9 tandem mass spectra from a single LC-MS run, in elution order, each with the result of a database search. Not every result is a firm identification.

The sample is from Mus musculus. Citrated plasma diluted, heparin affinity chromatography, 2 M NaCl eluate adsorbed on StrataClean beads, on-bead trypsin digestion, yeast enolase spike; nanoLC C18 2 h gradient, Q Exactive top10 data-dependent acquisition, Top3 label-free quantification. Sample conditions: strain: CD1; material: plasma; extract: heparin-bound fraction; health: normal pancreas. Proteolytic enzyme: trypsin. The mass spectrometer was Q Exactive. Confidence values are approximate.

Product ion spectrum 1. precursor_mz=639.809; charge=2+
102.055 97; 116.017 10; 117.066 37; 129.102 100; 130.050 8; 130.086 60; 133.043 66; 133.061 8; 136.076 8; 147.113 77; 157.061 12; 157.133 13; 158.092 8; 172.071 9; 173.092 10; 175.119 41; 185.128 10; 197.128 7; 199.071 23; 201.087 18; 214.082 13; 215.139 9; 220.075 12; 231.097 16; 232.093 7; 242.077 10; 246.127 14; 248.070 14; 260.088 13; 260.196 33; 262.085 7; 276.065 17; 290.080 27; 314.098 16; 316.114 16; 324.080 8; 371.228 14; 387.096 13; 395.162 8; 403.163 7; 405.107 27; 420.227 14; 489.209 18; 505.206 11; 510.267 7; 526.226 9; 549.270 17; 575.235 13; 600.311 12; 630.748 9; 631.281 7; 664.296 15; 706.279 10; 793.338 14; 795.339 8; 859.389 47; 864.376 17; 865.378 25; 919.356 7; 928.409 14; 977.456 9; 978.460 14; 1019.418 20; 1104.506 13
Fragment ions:
a1 117.066
y1-H2O 129.102
y1-NH3 130.086
Imm-C(cam) 133.043
y1 147.113
a2 232.093
b2-H2O 242.077
b2 260.088
y2 260.196
y3 420.227
y8^2 510.267
b5 631.281
b7 859.389
b8 1019.418
Top hit: (cam)-SDTNRLDC(cam)LK (0.70)

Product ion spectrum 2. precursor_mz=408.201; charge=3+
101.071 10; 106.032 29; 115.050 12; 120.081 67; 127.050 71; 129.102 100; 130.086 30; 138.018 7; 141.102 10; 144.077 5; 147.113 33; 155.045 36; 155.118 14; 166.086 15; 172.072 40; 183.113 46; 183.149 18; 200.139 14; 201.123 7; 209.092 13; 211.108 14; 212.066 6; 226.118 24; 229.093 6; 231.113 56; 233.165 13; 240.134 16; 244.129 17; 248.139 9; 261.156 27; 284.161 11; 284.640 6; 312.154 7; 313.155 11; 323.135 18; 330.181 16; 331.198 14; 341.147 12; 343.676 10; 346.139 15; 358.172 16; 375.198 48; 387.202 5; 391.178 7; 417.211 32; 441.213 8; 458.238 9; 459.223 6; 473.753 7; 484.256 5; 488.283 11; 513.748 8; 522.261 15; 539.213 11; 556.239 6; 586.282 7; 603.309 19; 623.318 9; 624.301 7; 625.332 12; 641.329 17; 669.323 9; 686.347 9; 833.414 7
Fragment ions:
b1 115.050
Imm-F 120.081
y1-H2O 129.102
y1-NH3 130.086
y1 147.113
b2-NH3 212.066
b2 229.093
y2-NH3 244.129
y2 261.156
y3-NH3 358.172
y3 375.198
y7^2 441.213
y4 488.283
y5-NH3 586.282
y5 603.309
Top hit: (cam)-GNLFMDINNK (0.45); GNLFM(cam)DINNK (0.25)

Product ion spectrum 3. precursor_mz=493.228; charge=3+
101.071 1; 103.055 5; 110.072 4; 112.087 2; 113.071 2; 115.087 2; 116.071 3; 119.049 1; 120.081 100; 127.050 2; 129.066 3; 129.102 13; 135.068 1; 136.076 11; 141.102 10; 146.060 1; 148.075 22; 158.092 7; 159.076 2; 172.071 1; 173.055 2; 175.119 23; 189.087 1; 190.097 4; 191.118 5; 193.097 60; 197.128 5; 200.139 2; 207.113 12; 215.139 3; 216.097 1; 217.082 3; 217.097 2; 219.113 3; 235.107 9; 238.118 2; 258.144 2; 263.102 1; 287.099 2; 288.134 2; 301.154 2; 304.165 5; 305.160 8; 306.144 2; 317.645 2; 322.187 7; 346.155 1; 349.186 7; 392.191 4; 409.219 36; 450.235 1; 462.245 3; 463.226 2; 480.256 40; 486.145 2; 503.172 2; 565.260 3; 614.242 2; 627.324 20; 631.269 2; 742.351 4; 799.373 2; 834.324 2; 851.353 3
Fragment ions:
Imm-R-NH3 112.087
Imm-F 120.081
Imm-Y 136.076
y1-NH3 158.092
int(AS) 159.076
int(NG) 172.071
int(GD) 173.055
y1 175.119
int(TD-CO) 189.087
int(FA-CO) 191.118
a1 193.097
int(SF-CO) 207.113
int(TD) 217.082
int(SF-H2O) 217.097
int(FA) 219.113
int(SF) 235.107
int(DF) 263.102
int(DNG) 287.099
int(FAS-H2O) 288.134
y2-NH3 305.160
int(FAS) 306.144
y2 322.187
b2 349.186
y3-NH3 392.191
y3 409.219
b3 450.235
y4-H2O 462.245
y4-NH3 463.226
y4 480.256
b4 565.260
y5 627.324
y6 742.351
y7 799.373
b7-NH3 834.324
b7 851.353
Top hit: (cam)-YKTDNGDFASFR (0.70); YK(cam)TDNGDFASFR (0.05)

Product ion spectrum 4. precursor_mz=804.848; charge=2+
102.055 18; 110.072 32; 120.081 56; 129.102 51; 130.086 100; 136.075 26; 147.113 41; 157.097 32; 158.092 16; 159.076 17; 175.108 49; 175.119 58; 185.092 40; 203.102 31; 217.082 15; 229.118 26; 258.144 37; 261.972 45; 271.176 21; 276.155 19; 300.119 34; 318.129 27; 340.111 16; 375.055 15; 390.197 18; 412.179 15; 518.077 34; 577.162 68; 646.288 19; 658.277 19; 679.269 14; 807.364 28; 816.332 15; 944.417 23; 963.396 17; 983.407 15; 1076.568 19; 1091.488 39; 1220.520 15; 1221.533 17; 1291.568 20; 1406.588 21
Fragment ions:
Imm-E 102.055
Imm-H 110.072
Imm-F 120.081
y1-H2O 129.102
y1-NH3 130.086
y1 147.113
a2 175.108
b2-H2O 185.092
b2 203.102
int(TD) 217.082
b3-H2O 300.119
b3 318.129
y3 412.179
y10^2 646.288
y6 807.364
y7 944.417
y8 1091.488
y9 1220.520
y9+i 1221.533
y10 1291.568
y11 1406.588
Top hit: TTDAEFHTFFNEK plus a sodium ion in place of a proton (+21.982 Da), site not determined (0.90)
From protein: Prothrombin (F2, P19221)
Protein positions: 312-324
Species: Mus musculus

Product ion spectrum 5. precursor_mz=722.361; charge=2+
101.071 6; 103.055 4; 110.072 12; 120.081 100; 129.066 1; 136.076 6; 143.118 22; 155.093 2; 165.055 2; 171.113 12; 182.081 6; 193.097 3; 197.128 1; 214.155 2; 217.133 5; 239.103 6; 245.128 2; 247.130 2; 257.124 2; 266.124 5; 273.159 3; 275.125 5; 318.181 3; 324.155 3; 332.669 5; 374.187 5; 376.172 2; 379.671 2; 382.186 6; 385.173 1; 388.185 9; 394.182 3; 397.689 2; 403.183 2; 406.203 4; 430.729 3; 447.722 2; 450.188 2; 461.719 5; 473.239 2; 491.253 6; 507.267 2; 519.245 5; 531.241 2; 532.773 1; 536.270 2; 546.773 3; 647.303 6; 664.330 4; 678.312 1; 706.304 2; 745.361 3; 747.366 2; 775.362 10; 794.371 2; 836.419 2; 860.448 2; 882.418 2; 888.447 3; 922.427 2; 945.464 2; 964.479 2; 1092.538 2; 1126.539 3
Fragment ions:
Imm-Q 101.071
Imm-H 110.072
Imm-F 120.081
Imm-Y 136.076
a2 143.118
b2 171.113
y1 182.081
int(FP-CO) 217.133
y2 239.103
int(FP) 245.128
int(HH-CO) 247.130
int(QQ) 257.124
int(HQ) 266.124
int(HH) 275.125
b3 318.181
int(PFH) 382.186
int(HQQ) 394.182
int(HHQ) 403.183
int(HQQI) 507.267
int(PFHH) 519.245
int(HHQQ) 531.241
b9^2 546.773
int(PFHHQ) 647.303
y6 745.361
int(PFHHQQ) 775.362
b7 836.419
y7 882.418
b8 964.479
b9 1092.538
y9 1126.539
Top hit: GLFPFHHQQIGY (0.99)
Modifications: none
Theoretical neutral mass: 1442.7095 Da
From protein: Histidine-rich glycoprotein (Hrg, Q9ESB3)
Protein positions: 446-457
Species: Mus musculus

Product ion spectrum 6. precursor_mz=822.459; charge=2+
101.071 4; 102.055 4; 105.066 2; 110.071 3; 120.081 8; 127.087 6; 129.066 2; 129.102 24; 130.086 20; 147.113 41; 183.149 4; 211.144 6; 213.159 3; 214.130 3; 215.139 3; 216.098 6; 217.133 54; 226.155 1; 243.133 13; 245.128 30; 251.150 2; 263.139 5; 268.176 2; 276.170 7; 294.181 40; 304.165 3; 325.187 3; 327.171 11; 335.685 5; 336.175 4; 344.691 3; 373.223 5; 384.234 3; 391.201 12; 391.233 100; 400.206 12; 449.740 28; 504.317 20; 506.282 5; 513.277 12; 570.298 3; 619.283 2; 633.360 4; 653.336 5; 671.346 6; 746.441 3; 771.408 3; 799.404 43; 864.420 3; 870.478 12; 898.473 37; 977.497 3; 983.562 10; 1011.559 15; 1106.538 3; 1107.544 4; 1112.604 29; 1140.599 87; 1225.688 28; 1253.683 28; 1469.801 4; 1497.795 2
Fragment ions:
Imm-Q 101.071
Imm-E 102.055
Imm-F 120.081
y1-H2O 129.102
y1-NH3 130.086
y1 147.113
int(LP-CO) 183.149
int(LP) 211.144
int(VL) 213.159
b1 214.130
int(LE-CO) 215.139
int(PF-CO) 217.133
int(LE) 243.133
int(PF) 245.128
y2-H2O 276.170
y2 294.181
y3-H2O 373.223
b3 384.234
b7-H2O^2 391.201
y3 391.233
b7^2 400.206
b8^2 449.740
y4 504.317
b9^2 506.282
b4 513.277
b5 570.298
y5 633.360
b6-H2O 653.336
b6 671.346
y6 746.441
a7 771.408
b7 799.404
a8 870.478
b8 898.473
a9 983.562
b9 1011.559
a10 1112.604
b10 1140.599
a11 1225.688
b11 1253.683
a13 1469.801
b13 1497.795
Top hit: (cam)-RVAEGTQVLELPFK (0.75)

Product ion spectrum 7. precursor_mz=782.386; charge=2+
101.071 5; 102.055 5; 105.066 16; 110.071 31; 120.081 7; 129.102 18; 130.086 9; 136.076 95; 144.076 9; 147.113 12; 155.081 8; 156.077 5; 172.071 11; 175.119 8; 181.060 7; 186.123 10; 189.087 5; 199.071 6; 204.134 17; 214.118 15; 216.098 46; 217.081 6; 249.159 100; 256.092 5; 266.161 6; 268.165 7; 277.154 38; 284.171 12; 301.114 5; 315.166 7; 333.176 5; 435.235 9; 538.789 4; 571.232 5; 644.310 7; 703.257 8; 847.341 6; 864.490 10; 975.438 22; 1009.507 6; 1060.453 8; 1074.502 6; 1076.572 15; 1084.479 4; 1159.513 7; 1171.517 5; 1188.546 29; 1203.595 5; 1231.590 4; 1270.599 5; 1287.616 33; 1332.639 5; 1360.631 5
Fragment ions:
Imm-Q 101.071
Imm-E 102.055
y1-H2O 129.102
y1-NH3 130.086
Imm-Y 136.076
y1 147.113
y2-H2O 186.123
y2 204.134
int(VN) 214.118
a2 249.159
b2 277.154
y3-H2O 315.166
y3 333.176
y5 571.232
y11^2 644.310
y8 975.438
y9 1074.502
y10-NH3 1171.517
y10 1188.546
a10 1203.595
b10 1231.590
y11-NH3 1270.599
y11 1287.616
a11 1332.639
b11 1360.631
Top hit: YIVNVYQISEEGK and a sodium ion in place of a proton (+21.982 Da), position not fixed by the fragments (0.90)
From protein: Fibronectin (Fn1, P11276)
Protein positions: 785-797
Species: Mus musculus

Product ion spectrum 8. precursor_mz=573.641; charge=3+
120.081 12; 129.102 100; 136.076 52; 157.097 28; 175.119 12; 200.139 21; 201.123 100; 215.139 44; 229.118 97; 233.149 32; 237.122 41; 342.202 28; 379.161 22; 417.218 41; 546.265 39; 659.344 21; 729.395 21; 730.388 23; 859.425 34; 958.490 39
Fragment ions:
a2 129.102
Imm-Y 136.076
b2 157.097
y1 175.119
int(VT) 201.123
int(VE) 229.118
int(IVE) 342.202
int(TYN) 379.161
y3 417.218
y4 546.265
y5 659.344
y6 730.388
y7 859.425
y8 958.490
Top hit: GVTYNIIVEALQ(deam)NQR (0.95)
Modifications: deamidation on Q12
Theoretical neutral mass: 1717.8999 Da
From protein: Fibronectin (Fn1, P11276)
Protein positions: 2255-2269
Species: Mus musculus

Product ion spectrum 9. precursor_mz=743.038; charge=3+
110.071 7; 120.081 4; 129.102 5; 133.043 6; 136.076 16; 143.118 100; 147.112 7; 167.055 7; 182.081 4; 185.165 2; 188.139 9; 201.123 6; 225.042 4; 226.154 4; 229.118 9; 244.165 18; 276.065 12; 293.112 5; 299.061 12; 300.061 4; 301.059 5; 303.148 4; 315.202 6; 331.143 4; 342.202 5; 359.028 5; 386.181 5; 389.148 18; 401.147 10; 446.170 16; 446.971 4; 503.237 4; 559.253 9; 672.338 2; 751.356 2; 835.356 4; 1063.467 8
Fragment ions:
Imm-H 110.071
Imm-F 120.081
y1-H2O 129.102
Imm-C(cam) 133.043
Imm-Y 136.076
a1 143.118
y1 147.112
int(DL-CO) 201.123
y2-H2O 226.154
int(DL) 229.118
y2 244.165
int(C(cam)D) 276.065
a2 303.148
y3 315.202
b2 331.143
int(DLL) 342.202
int(FTH) 386.181
int(C(cam)DL) 389.148
b3 446.170
int(HFFA) 503.237
b4 559.253
b5 672.338
Top hit: (cam)-LC(cam)DLLVANNYFTHFFAPK (0.40)